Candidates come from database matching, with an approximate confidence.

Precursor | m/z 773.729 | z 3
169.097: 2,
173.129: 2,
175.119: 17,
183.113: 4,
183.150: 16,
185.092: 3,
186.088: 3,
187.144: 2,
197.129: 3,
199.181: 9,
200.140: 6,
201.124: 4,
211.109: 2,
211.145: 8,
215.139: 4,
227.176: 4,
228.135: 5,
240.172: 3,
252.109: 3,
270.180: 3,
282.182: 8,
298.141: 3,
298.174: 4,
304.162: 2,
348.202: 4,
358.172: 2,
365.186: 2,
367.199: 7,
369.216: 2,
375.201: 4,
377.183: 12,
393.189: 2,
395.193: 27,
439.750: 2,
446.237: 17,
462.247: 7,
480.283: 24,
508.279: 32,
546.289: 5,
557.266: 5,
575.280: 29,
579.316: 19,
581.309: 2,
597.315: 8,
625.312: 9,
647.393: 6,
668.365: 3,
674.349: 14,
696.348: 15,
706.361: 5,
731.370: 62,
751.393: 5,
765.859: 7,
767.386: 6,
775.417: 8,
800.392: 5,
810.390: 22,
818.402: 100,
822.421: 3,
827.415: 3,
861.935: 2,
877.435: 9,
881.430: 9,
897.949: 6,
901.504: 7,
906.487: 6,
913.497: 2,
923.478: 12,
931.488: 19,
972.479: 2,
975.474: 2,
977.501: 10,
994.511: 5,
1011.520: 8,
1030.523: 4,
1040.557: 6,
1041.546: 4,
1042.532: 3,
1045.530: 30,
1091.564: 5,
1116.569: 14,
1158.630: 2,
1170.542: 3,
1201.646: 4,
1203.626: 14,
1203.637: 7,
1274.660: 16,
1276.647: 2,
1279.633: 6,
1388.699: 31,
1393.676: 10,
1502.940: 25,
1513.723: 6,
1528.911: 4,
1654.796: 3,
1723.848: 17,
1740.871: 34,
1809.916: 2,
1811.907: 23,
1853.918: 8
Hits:
  (pyro)-QVSPLAPLHNYANLSGVEAAER 99%
Explained intensity: 73%
Bonds covered: 19 of 21
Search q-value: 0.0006
Protein match: Propionate kinase (tdcD, A0AB37VEV4)
Protein positions: 110-131
Protein's organism: Enterobacter cloacae
Measured neutral mass: 2318.165 Da
Interpreted peaks: 818.402 = y8, 731.370 = y7, 1740.871 = y16, 508.279 = b5, 1388.699 = b13, 1045.530 = y10, 575.280 = y5, 395.193 = b4, 480.283 = a5, 1811.907 = y17, 579.316 = b6, 931.488 = y9, 1723.848 = y16-NH3, 446.237 = y4, 175.119 = y1, 1274.660 = b12, 183.150 = internal PL-CO, 696.348 = internal PLHNYA, 1203.626 = b11, 1116.569 = y11, 674.349 = y6, 377.183 = b4-H2O, 1393.676 = y13, 625.312 = internal PLHNY, 282.182 = internal PLA, 1011.520 = y19 2+, 211.145 = internal PL, 462.247 = internal PLHN, 367.199 = a4, 1279.633 = y12, 200.140 = internal NL-CO, 897.949 = y17-NH3 2+, 1040.557 = b10, 751.393 = b14 2+, 228.135 = internal NL, 800.392 = y8-H2O, 557.266 = y5-H2O, 375.201 = y3, 201.124 = internal LS, 348.202 = internal PLH, 183.113 = a2, 822.421 = y15 2+, 298.141 = b3, 252.109 = internal HN, 186.088 = internal AN, 185.092 = internal SP, 369.216 = internal SPLA, 861.935 = y16-H2O 2+, 173.129 = internal LS-CO, 358.172 = y3-NH3, 211.109 = b2, 169.097 = internal AP, 304.162 = y2

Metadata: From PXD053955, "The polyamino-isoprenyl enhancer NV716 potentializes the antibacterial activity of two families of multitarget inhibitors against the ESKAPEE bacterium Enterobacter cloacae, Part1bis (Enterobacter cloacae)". The sample under study is from Enterobacter cloacae. Experimental condition: strain: ATCC 23355; material: cell lysate; extract: streptavidin enrichment of click-labelled proteins. The enzyme used for digestion was trypsin. Recorded on Q Exactive Plus. The peak lists were processed by MaxQuant, which moves fragments of known charge to their 1+ m/z.